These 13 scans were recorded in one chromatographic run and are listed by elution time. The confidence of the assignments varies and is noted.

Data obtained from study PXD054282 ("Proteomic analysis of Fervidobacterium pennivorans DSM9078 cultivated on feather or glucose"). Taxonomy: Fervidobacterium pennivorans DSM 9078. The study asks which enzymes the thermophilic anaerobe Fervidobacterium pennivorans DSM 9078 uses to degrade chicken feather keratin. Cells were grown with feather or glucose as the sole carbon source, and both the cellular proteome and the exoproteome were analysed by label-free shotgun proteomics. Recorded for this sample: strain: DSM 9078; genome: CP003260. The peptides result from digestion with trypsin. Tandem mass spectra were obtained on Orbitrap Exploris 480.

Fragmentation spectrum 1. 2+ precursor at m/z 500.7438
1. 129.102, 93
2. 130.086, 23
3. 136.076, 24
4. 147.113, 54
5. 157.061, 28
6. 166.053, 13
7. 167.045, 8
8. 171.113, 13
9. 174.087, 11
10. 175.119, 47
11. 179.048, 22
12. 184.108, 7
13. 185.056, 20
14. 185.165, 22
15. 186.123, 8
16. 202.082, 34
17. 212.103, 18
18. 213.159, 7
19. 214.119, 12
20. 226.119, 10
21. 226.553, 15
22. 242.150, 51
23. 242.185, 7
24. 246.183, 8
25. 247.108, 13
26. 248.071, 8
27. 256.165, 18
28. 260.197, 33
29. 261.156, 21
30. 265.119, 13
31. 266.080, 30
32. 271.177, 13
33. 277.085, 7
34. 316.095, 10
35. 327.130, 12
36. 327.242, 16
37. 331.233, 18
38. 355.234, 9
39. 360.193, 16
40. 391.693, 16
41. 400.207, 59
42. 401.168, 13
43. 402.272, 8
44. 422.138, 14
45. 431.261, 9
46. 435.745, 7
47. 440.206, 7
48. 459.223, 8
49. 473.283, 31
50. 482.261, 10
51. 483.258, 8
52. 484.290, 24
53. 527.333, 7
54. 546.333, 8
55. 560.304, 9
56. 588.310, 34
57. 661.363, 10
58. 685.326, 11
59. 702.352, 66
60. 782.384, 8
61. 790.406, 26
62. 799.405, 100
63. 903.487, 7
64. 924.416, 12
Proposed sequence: SNPNDLNAR
Reliability: near certain
Runners-up: none
Fragment annotation:
ion	m/z
y7	799.405
y6	702.352
y7^2	400.207
y1	175.119
y5	588.310
b2	202.082
y4	473.283
b2-17	185.056
y7-17^2	391.693
internal PND	327.130
a2	174.087
y6-17	685.326
y7-17	782.384

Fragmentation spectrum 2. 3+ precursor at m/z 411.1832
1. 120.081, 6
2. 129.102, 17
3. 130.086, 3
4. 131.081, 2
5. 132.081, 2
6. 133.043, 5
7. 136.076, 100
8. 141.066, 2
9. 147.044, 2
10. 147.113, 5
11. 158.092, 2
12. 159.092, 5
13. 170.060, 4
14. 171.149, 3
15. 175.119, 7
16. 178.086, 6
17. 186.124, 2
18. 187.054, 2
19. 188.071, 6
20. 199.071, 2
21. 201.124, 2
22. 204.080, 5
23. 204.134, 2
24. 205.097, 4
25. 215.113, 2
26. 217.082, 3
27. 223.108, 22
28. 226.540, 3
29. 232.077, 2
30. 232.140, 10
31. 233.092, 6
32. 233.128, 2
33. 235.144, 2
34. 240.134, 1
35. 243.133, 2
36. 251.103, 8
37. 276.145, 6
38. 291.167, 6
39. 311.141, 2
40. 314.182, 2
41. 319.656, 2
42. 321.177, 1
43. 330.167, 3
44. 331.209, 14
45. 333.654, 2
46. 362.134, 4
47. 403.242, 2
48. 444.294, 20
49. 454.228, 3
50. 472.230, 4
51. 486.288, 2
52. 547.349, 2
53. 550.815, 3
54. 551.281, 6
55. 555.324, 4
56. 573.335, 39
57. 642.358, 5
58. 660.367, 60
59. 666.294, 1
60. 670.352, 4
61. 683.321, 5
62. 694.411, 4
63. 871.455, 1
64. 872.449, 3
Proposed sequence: unassigned

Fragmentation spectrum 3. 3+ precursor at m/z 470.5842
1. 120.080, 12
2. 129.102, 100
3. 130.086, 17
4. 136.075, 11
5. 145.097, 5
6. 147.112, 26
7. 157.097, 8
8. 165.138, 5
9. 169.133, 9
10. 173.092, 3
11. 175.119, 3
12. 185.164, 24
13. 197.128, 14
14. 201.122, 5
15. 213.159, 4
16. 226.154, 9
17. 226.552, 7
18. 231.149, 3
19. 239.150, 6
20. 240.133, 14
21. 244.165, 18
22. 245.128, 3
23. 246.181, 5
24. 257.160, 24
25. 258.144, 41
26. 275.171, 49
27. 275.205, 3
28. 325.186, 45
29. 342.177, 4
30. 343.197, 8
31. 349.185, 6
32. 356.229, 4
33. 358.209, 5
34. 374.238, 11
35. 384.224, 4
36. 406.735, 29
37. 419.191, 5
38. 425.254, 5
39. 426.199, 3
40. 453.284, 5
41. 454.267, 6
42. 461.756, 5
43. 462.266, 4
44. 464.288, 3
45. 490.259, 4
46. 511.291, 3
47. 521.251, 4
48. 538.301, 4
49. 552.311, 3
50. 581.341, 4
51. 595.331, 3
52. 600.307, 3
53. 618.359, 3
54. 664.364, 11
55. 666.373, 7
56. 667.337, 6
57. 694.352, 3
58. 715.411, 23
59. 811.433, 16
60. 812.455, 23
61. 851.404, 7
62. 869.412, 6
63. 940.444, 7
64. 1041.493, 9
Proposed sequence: IVGVTAW(+15.99)DNYKK
Reliability: likely
Runners-up: none
Fragment annotation:
ion	m/z
y1-18	129.102
y1	147.112
a2	185.164
y1-17	130.086
immonium Y	136.075
y8	1041.493
y7	940.444
y6-18	851.404
y5	667.337
y6	869.412
b2	213.159
y8^2	521.251
y4	552.311
y6-18^2	426.199
y2	275.205

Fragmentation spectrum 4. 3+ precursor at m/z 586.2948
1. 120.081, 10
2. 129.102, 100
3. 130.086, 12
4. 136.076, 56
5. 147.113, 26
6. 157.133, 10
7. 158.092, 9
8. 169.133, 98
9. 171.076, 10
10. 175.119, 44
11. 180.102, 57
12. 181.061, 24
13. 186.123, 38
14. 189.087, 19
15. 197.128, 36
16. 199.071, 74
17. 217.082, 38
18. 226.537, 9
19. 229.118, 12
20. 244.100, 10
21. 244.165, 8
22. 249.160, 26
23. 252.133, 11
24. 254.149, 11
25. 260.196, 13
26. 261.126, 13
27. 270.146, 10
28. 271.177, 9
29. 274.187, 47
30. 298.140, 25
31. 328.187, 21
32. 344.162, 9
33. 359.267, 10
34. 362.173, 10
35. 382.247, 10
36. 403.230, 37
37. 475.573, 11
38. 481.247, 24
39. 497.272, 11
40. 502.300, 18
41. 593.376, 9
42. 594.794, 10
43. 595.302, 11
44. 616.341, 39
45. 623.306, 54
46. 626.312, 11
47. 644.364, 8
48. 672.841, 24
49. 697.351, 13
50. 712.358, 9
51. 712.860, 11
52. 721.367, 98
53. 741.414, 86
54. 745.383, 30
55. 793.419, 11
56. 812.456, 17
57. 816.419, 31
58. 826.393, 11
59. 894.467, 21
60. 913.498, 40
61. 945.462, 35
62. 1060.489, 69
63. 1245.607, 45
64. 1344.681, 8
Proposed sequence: ESVPVGKDEAENVEVR
Reliability: near certain
Runners-up: none
Fragment annotation:
ion	m/z
internal VP-28	169.133
y13^2	721.367
b2-18	199.071
y9	1060.489
y11^2	623.306
y2	274.187
y11	1245.607
y1	175.119
y5	616.341
b2	217.082
internal GK	186.123
y3	403.230
internal VP	197.128
y8	945.462
y7	816.419
y6	745.383
b3-18	298.140
y12^2	672.841
y13^3	481.247
internal VEV	328.187
a2	189.087
y4	502.300
internal VE	229.118
internal PVGKDE	626.312
internal PVG	254.149
y13-17^2	712.860
internal PVGKD	497.272
internal PVGK	382.247
y10^2	594.794
y13-18^2	712.358
y1-17	158.092
y12	1344.681

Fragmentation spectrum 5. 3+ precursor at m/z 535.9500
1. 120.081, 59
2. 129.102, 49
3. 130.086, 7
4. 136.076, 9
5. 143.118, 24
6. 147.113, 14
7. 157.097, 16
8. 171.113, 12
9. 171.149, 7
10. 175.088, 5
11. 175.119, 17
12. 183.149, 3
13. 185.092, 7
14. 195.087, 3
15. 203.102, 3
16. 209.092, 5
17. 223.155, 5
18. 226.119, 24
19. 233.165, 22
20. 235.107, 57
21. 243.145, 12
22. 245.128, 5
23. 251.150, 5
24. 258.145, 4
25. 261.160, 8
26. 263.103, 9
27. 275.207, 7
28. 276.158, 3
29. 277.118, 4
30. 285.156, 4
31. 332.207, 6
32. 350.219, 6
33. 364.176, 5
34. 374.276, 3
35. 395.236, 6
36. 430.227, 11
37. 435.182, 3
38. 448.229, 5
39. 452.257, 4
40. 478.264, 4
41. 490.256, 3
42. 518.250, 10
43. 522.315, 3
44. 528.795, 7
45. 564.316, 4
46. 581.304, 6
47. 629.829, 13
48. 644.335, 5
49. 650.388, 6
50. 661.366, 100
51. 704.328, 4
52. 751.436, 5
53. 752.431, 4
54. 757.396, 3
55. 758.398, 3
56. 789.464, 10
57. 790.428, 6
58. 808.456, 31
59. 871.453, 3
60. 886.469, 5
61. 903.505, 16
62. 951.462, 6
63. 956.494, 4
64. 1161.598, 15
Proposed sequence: FLSPPLTTEKSEEK
Reliability: very likely
Runners-up: none
Fragment annotation:
ion	m/z
immonium F	120.081
y1-18	129.102
a2	233.165
y10	1161.598
y1	147.113
y11^2	629.829
b2	261.160
y1-17	130.086
y8	951.462
y10^2	581.304
y2-18	258.145
y2	276.158
y3^2	203.102

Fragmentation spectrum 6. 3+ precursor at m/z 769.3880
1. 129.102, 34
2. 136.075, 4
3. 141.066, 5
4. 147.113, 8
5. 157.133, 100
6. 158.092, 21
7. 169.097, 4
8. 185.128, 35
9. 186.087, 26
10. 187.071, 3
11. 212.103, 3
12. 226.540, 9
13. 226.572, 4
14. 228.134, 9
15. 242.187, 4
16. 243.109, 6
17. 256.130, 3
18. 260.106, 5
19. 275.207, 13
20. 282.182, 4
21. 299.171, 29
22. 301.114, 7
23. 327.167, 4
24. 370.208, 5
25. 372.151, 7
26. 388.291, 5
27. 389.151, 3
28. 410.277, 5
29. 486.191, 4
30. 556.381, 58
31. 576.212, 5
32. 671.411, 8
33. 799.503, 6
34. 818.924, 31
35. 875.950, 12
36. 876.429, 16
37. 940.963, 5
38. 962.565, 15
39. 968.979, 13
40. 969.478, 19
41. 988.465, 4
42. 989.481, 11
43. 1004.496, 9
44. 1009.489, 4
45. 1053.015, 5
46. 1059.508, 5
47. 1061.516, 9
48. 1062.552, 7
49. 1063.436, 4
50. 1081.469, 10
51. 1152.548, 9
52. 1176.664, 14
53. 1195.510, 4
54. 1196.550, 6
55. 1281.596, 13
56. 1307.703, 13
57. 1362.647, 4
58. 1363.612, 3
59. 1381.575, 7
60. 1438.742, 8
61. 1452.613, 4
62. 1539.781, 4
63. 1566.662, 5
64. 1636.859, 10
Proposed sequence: AINAGQ(+0.98)NPTMMDVYKDPALKK
Reliability: likely
Runners-up: AINAGQN(+0.98)PTMMDVYKDPALKK - long shot
Fragment annotation, taking the likeliest candidate:
ion	m/z
a2	157.133
y5	556.381
b2	185.128
y1-18	129.102
y14^2	818.924
b3	299.171
internal NA	186.087
internal NA-28	158.092
y17^2+i	969.478
y8	962.565
y10	1176.664
y17^2	968.979
y2	275.207
y11	1307.703
y15^2	875.950
y19^2	1061.516
internal IN	228.134
y18^2	1004.496
y6	671.411
y1	147.113
y12	1438.742
internal NAGQ(+0.98)	372.151
internal GQ(+0.98)N	301.114
y7	799.503
internal NAG	243.109
internal PTMMD	576.212
y3	388.291
y19-17^2	1053.015
b4	370.208
internal PALK	410.277
internal PA	169.097
internal LK	242.187
immonium Y	136.075
y13	1539.781
internal PAL	282.182
internal NP	212.103
internal GQ(+0.98)	187.071

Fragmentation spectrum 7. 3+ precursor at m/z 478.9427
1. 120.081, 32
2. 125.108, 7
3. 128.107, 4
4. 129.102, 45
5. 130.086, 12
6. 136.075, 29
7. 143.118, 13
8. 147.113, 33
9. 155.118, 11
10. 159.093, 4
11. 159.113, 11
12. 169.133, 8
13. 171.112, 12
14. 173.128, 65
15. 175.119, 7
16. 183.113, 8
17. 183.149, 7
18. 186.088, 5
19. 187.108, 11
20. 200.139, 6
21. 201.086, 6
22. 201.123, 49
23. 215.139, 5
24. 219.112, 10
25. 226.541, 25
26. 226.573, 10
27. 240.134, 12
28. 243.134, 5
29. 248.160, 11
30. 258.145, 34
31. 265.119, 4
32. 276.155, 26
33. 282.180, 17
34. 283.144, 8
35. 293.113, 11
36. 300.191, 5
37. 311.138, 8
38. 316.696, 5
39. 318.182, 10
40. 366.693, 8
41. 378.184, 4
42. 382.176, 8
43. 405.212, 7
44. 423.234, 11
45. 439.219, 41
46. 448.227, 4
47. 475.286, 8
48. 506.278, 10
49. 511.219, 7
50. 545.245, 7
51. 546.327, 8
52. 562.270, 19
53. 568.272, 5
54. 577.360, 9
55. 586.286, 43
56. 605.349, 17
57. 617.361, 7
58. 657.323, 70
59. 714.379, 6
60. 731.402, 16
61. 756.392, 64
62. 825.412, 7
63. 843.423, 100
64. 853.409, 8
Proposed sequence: KVMFVVNAANITK
Reliability: very likely
Runners-up: none
Fragment annotation:
ion	m/z
y1-18	129.102
y1	147.113
immonium F	120.081
b5	605.349
y7	731.402
y1-17	130.086
y2	248.160
b4	506.278
y5	546.327
y4	475.286
y6	617.361
y7-17	714.379

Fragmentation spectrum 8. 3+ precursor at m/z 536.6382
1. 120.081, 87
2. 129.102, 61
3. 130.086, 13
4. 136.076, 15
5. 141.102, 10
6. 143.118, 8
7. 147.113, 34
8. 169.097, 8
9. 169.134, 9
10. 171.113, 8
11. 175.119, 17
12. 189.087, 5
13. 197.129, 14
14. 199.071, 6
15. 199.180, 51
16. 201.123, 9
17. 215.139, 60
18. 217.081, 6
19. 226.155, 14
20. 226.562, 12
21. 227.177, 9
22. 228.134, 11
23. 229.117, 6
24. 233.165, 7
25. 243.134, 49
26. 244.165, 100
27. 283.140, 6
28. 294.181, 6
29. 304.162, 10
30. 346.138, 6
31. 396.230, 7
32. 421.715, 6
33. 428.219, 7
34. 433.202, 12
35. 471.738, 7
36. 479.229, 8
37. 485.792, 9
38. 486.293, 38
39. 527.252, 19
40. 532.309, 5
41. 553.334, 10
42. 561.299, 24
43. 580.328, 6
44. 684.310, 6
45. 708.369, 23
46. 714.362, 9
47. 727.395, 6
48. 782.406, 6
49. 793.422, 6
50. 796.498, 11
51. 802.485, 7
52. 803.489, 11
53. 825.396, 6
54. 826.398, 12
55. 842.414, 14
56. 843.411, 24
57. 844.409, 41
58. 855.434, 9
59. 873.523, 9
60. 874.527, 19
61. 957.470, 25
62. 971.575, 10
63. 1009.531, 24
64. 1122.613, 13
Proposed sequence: LEIGGLDNPVIKDPK
Reliability: likely
Runners-up: none
Fragment annotation:
ion	m/z
y2	244.165
y1-18	129.102
a2	215.139
b2	243.134
y1	147.113
y2-18	226.155
y1-17	130.086
y7	796.498
internal IGG	228.134
internal PVIKD	553.334

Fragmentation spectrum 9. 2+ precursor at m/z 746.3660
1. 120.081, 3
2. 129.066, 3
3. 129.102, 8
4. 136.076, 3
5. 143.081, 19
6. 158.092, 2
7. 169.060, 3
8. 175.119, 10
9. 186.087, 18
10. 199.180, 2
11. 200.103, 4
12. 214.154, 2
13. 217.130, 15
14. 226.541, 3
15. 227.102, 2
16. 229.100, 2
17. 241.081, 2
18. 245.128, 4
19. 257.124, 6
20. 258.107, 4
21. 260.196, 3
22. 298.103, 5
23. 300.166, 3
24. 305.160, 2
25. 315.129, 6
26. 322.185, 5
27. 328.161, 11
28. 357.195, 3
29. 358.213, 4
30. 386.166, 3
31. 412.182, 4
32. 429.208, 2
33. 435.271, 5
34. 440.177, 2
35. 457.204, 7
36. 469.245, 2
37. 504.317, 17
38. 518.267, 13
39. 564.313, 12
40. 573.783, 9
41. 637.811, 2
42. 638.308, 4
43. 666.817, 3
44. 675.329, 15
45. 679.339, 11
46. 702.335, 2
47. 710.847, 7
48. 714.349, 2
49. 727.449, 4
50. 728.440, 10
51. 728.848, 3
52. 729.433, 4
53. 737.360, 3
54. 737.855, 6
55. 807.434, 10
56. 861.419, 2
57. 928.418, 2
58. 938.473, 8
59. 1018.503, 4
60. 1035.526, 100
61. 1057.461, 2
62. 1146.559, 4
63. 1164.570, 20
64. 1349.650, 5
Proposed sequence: AAGQEPMKDEIFR
Reliability: near certain
Runners-up: none
Fragment annotation:
ion	m/z
y8	1035.526
y9	1164.570
b2	143.081
internal GQ	186.087
y11^2	675.329
y8^2	518.267
y4	564.313
b4	328.161
y5	679.339
y6	807.434
y1	175.119
y9-18^2	573.783
y7	938.473
y12^2	710.847
b5	457.204
internal AGQ	257.124
internal GQE	315.129
parent-17^2	737.855
y2	322.185
y11	1349.650
y3	435.271
y9-18	1146.559
internal GQEP	412.182
y8-17	1018.503
b3	200.103
y10-17^2	638.308
internal QE	258.107
y11-17^2	666.817
internal AGQE	386.166
internal AG	129.066
immonium F	120.081
parent-18^2	737.360
internal PMK	357.195
a4	300.166
b5-17	440.177
y12-17^2	702.335
b9	928.418
internal PM	229.100
y1-17	158.092
y2-17	305.160
internal PMKDEI	714.349
internal EP	227.102
y10-18^2	637.811
a5	429.208
b10	1057.461

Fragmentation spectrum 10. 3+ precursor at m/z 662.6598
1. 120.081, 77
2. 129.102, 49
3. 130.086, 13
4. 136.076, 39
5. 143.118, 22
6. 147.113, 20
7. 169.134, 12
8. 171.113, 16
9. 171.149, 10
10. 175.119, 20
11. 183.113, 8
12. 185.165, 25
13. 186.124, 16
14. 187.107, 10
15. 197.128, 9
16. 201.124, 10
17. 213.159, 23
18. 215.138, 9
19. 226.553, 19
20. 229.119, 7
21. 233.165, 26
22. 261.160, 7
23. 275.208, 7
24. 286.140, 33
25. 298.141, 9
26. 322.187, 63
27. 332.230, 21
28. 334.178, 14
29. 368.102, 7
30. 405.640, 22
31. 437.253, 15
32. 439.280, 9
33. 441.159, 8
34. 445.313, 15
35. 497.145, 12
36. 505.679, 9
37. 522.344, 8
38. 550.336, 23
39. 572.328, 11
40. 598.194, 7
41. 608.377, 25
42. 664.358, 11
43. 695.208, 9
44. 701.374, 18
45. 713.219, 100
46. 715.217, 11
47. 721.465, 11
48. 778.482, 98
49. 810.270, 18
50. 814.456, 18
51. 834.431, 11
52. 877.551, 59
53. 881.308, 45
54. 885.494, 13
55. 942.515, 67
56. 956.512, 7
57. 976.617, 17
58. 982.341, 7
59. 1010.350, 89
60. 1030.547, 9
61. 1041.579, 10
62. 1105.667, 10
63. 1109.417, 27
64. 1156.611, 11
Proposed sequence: C(+39.99)SHETDPAEVVGIYIGKK
Reliability: likely
Runners-up: none
Fragment annotation:
ion	m/z
b6	713.219
y7	778.482
b9	1010.350
y8	877.551
y1-18	129.102
b8	881.308
immonium Y	136.076
b10	1109.417
y5	608.377
b7^2	405.640
internal GI-28	143.118
y3	332.230
y1	147.113
b7	810.270
y9	976.617
internal GK	186.124
internal GI	171.113
y4	445.313
internal GIY	334.178
y1-17	130.086
b4	497.145
y6	721.465
internal EV-28	201.124
y10	1105.667
y8^2	439.280
b6-18	695.208
b9^2	505.679
internal PAE	298.141
b8^2	441.159
internal EV	229.119
b3	368.102
b5	598.194
y2	275.208

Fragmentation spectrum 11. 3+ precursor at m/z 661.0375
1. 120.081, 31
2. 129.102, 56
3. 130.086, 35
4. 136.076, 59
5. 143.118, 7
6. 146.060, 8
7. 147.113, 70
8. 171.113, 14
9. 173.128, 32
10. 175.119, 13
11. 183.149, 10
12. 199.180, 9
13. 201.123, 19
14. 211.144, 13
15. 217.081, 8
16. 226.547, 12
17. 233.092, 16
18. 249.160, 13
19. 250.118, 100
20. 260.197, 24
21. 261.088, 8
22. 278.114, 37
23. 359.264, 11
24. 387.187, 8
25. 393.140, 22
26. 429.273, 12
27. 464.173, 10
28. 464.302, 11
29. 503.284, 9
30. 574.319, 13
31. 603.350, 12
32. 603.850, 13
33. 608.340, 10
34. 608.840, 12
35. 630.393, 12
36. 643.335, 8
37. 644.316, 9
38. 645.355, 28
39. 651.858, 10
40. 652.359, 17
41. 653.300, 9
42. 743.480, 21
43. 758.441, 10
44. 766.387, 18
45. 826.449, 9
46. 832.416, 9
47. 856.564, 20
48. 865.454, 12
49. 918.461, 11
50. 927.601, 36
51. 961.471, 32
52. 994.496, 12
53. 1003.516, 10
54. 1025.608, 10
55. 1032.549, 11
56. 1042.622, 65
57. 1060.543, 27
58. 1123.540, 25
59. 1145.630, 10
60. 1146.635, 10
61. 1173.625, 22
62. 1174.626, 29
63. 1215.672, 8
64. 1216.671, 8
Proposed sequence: IGSDILTVKDLPYHPLSI
Reliability: toss-up
Runners-up: none
Fragment annotation:
ion	m/z
immonium Y	136.076
y2-18	201.123
b2	171.113
y4	429.273
y7	826.449
a2	143.118

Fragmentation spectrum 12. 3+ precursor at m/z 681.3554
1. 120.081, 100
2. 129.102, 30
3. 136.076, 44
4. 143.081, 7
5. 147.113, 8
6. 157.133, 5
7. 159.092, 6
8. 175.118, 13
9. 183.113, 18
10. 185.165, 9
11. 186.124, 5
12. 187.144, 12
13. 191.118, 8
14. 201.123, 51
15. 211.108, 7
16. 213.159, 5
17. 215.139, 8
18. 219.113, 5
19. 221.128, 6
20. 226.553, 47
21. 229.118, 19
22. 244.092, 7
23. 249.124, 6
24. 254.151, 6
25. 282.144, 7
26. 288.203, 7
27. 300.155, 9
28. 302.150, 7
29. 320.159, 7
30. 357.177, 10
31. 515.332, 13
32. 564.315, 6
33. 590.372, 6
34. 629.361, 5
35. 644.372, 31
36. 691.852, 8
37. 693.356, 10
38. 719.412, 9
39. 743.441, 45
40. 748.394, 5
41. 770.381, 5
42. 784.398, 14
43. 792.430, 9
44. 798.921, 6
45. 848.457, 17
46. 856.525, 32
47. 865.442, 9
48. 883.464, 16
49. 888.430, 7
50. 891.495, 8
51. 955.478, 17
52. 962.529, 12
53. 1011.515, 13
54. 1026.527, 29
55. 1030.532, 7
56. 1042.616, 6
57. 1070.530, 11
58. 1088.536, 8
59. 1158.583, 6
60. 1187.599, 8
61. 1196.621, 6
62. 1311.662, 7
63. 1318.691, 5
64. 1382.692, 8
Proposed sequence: IGHTFIDVFYEEAMKLK via the M+1 peak
Reliability: very likely
Runners-up: none
Fragment annotation:
ion	m/z
immonium F	120.081
immonium Y	136.076
y1-18	129.102
y16-18^2	955.478
y7	848.457
b8	883.464
b7	784.398
y8	1011.515
y6	719.412
y1	147.113
b9	1030.532
y5	590.372
y9	1158.583

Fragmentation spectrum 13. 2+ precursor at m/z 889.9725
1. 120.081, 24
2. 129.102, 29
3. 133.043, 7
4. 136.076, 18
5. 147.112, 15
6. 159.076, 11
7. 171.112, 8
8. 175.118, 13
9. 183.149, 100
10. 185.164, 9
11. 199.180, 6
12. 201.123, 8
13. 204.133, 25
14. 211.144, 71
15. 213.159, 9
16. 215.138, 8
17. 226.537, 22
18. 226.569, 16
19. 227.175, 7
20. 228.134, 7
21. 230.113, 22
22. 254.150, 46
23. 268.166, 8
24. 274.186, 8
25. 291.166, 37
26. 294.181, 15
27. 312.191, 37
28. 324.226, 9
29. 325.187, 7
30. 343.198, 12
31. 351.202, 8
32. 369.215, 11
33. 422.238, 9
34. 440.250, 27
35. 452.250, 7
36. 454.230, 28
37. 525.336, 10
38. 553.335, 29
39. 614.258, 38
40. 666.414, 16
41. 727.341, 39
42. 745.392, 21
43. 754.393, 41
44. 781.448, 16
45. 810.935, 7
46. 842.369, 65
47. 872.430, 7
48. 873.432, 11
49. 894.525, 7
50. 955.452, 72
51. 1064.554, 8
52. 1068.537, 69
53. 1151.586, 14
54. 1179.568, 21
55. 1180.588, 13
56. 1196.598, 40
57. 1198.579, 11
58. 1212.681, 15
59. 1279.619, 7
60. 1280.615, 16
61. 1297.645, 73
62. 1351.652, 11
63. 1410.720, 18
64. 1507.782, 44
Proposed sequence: GTLPLTQLIDLC(+57.02)YSGK
Reliability: near certain
Runners-up: none
Fragment annotation:
ion	m/z
internal LP-28	183.149
y11	1297.645
y8	955.452
internal LP	211.144
y9	1068.537
y7	842.369
b3-18	254.150
y13	1507.782
y13^2	754.393
y10	1196.598
y6	727.341
y5	614.258
internal TLP	312.191
y3	291.166
internal PLTQL	553.335
y1-18	129.102
y4	454.230
internal PLTQ	440.250
y2	204.133
internal TQ	230.113
y13-18^2	745.392
y10-17	1179.568
y12	1410.720
immonium Y	136.076
internal PLTQLI	666.414
y11-17	1280.615
internal TLP-18	294.181
y1	147.112
internal LTQ	343.198
b2	159.076
b4	369.215
internal LPL	324.226
b4-18	351.202
internal TL	215.138
internal LTQ-18	325.187
y14^2	810.935
y11-18	1279.619
internal LI	227.175
immonium C(cam)	133.043
internal LI-28	199.180